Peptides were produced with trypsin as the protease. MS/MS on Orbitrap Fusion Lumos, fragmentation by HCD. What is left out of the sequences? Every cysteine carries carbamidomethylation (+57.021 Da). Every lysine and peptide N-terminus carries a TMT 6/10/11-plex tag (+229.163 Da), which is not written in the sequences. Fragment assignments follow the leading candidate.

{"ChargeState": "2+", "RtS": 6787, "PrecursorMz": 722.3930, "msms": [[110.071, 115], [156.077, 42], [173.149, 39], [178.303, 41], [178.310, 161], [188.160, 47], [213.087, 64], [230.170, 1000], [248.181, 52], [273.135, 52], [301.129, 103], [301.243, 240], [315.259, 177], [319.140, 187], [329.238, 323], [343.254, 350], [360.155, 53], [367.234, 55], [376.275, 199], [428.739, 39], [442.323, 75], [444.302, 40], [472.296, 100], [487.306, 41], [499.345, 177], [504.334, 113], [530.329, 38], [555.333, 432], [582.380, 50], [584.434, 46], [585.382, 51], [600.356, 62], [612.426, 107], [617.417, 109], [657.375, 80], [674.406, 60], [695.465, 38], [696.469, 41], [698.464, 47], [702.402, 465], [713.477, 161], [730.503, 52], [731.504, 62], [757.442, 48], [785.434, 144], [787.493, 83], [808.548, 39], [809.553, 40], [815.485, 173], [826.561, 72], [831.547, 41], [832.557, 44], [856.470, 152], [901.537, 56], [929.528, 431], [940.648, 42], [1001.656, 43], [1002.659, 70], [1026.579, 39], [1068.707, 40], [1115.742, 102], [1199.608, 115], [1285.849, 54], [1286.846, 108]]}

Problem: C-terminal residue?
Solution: Y, tyrosine.

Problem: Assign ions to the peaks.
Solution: {"y2": 319.140, "b1": 343.254, "b3": 555.333, "b4": 702.402, "b5": 815.485, "b6": 929.528, "b7": 1026.579, "y2-H2O": 301.129, "a1": 315.259, "a4": 674.406, "a5": 787.493, "a6": 901.537, "internal-PDF": 360.155, "imm. H": 110.071, "tag ion": 230.170}

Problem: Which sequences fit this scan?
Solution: LPDFINPVHY [confident]

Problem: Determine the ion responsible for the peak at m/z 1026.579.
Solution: mz=1026.579; ion=b7; description=the first 7 residues (LPDFINP), charge 1+

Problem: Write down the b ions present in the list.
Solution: b1, b3, b4, b5, b6 and b7.

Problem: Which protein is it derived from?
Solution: Glutamyl aminopeptidase (Enpep, P16406), residues 85 to 94.